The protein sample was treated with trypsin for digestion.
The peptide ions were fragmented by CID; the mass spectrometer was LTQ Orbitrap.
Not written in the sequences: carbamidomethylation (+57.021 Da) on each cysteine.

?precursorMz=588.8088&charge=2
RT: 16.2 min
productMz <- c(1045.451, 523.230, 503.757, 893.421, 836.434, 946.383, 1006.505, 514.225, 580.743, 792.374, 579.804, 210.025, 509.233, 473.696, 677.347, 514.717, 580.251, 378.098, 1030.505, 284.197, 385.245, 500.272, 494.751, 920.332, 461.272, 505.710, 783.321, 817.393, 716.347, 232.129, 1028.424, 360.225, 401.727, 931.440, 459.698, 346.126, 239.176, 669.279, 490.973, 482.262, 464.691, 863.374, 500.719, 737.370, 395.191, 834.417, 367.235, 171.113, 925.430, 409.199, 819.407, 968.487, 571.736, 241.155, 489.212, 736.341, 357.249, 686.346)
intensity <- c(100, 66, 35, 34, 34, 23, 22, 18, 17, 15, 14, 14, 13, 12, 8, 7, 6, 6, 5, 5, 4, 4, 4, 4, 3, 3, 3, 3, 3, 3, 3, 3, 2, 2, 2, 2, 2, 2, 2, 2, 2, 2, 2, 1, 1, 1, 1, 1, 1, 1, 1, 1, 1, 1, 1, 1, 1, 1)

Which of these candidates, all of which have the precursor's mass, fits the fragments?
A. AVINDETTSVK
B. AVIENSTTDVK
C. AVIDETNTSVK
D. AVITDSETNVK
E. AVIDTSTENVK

Option D. b and y ions with a match: 7 for A, 7 for B, 7 for C, 15 for D and 11 for E.

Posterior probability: 99%
Explained peaks: {"y9^2": 503.757, "y8": 893.421, "y9": 1006.505, "y7": 792.374, "precursor-H2O^2": 579.804, "y6": 677.347, "b10": 1030.505, "b3": 284.197, "b4": 385.245, "b5": 500.272, "y9-H2O^2": 494.751, "y4": 461.272, "b8": 817.393, "b7": 716.347, "y3": 360.225, "b9": 931.440, "b5-H2O": 482.262, "b4-H2O": 367.235, "b2": 171.113, "a4": 357.249}